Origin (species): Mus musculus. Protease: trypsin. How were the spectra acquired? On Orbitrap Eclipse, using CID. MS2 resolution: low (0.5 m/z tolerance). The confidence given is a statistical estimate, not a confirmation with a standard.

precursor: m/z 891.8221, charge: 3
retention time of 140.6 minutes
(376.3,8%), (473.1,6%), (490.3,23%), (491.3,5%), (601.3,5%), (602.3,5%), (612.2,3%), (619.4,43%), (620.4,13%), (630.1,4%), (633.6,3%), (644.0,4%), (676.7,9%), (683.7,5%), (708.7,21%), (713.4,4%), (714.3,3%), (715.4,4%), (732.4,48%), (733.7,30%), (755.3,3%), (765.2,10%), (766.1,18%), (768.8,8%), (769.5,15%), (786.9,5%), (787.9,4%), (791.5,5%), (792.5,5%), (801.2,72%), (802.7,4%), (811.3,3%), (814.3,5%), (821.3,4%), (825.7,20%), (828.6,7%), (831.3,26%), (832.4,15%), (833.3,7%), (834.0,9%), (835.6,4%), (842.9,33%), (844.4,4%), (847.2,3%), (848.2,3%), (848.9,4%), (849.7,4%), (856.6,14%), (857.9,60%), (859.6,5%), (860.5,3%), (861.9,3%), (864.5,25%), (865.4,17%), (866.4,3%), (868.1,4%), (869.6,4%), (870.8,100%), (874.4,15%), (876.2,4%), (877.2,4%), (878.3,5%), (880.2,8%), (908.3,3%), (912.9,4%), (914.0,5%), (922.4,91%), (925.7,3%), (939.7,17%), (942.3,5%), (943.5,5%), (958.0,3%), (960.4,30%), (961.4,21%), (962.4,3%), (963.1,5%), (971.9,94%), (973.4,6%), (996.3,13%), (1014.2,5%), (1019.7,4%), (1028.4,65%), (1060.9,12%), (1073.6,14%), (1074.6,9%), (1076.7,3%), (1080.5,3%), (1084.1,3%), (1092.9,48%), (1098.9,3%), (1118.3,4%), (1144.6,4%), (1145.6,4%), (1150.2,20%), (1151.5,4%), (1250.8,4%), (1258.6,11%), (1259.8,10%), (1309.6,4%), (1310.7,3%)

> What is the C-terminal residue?
K (lysine).

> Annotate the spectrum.
376.3  y1+
490.3  y2+
619.4  y3+
732.4  y4+
831.3  y5+
960.4  y6+
1073.6  y7+
1258.6  y9+
842.9  y13++
713.4  b4+
1076.7  b7+
708.7  b10++
765.2  b11++
801.2  b12++
857.9  b13++
922.4  b14++
971.9  b15++
1028.4  b16++
1092.9  b17++
834.0  y13-H2O++
491.3  y2+ isotope
620.4  y3+ isotope
832.4  y5+ isotope
961.4  y6+ isotope
1074.6  y7+ isotope
1259.8  y9+ isotope

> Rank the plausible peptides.
[+229.1629]-REVVEM[+15.9949]SPLENAIEVLENK[+229.1629]
How sure: 99%

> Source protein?
Dedicator of cytokinesis protein 4 (Dock4, P59764), residues 1470 to 1488.

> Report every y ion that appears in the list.
y1, y2, y3, y4, y5, y6, y7, y9 and y13.